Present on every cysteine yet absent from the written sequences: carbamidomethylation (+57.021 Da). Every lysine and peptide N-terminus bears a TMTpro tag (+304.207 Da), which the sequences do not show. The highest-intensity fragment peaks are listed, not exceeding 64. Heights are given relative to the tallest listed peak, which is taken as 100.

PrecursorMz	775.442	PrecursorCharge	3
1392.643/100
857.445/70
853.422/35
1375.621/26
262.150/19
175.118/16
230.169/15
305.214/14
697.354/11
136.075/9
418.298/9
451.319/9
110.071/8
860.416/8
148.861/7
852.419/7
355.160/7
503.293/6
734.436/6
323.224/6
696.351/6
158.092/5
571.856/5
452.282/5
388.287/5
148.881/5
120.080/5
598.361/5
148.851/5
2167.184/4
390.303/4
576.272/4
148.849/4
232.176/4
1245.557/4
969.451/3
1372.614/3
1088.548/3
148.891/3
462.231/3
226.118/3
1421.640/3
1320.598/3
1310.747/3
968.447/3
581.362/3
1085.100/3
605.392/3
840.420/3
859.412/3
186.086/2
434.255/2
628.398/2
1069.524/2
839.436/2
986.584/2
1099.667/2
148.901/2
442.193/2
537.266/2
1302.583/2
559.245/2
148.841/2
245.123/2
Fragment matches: y1 +R = 175.118; y4 +SIQ = 503.293; y7 +PQE = 857.445; y9 +PD = 1069.524; b1 +L = 418.298; b2 +Y = 581.362; b4++ +KE = 571.856; b5++ +L = 628.398; b7++ +PD = 734.436; y1-NH3 = 158.092; y7-H2O = 839.436; y7-NH3 = 840.420; a1 = 390.303; PQE internal = 355.160; PQES internal = 442.193; immonium Y = 136.075; intact tag = 305.214
Best candidate: LYKELPDPQESIQR (secure)
Elemental formula: C92[13C]14H172N22[15N]4O31
Monoisotopic mass: 2323.3033 Da
Intensity explained: 31%
Bond coverage: 7 of 13
Organism: Bos taurus
Observed mass: 2323.304 Da
Residues the ladder does not order: K3-E4, P6-D7, P8-E10, S11-Q13
Probably mixed in: FEDYLNAESR (2+, m/z 774.39): y2 = 262.150; y4 = 462.231; y5 = 576.272; b3 = 696.351; y7 = 852.419; b4 = 859.412

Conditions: Material from Mus musculus was analysed. Sample details: material: chondrocytes; extract: total protein (unenriched); fraction: 10. Digest: trypsin. The mass spectrometer was Orbitrap Fusion Lumos.